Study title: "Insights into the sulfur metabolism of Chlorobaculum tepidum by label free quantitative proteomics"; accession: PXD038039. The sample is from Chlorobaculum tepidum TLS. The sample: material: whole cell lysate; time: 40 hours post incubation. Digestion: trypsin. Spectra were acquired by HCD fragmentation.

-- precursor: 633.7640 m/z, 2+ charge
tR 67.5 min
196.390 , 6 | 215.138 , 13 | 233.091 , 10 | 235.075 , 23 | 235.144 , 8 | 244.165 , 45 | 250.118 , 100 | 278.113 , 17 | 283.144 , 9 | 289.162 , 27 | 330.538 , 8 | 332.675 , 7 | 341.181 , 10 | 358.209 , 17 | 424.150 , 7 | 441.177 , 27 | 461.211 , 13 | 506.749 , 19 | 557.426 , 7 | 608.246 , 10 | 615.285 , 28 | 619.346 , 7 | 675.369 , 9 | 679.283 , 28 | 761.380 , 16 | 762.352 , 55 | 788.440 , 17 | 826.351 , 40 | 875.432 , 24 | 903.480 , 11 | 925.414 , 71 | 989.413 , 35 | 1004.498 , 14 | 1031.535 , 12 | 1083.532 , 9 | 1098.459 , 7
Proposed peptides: {"NYYFAM(ox)GDNR": "secure, 99%"}
Modifications: oxidation on M6
Molecular formula: C55H75N15O18S
Theoretical neutral mass: 1265.5135 Da
Mass error: -0.1 ppm
Intensity explained: 60%
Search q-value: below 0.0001
Protein: Signal peptidase I (lepB, Q8KCH1)
Location: 216-225
Taxon: Chlorobaculum tepidum
Fragment annotation: a2 250.118, b2 278.113, y2 289.162, b3-NH3 424.150, b3 441.177, y4 461.211, y5 608.246, y6-CH4SO 615.285, y6 679.283, y7-CH4SO 762.352, y7 826.351, y8-CH4SO 925.414, y8 989.413